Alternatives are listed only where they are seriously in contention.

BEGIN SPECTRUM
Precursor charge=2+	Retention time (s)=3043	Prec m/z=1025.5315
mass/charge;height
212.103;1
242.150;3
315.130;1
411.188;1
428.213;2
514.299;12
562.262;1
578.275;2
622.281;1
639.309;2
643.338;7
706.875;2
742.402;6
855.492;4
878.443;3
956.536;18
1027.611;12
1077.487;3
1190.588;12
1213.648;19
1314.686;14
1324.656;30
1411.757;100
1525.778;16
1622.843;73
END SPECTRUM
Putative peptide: LQADPNPTWATLVEPLER 0.99
Precursor error: -2.3 ppm | Backbone bonds with an ion: 11 of 17 | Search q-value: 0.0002 | From protein: oligopeptidase A (PPAR00522_LOCUS4570, A0A7S0UST3) | Residues: 126-143 | Observed mass: 2049.048 Da
Explained peaks:
mz,ion
1411.757,y12
1622.843,y14
1213.648,y10
956.536,y8
1525.778,y13
1314.686,y11
514.299,y4
643.338,y5
742.402,y6
855.492,y7
1077.487,b10-17
242.150,b2
428.213,b4
639.309,b6
212.103,int. PN
622.281,b6-17
411.188,b4-17
315.130,int. QAD

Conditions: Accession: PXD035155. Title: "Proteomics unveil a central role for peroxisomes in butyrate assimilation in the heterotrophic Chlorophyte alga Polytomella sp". Sample organism: Polytomella sp. SAG 198.80. Experimental condition: strain: SAG 198.80; material: cells; medium: HBP medium with butyrate (1 gC/L); time: exponential growth phase. Proteins were cut into peptides with trypsin. Run on Q Exactive HF.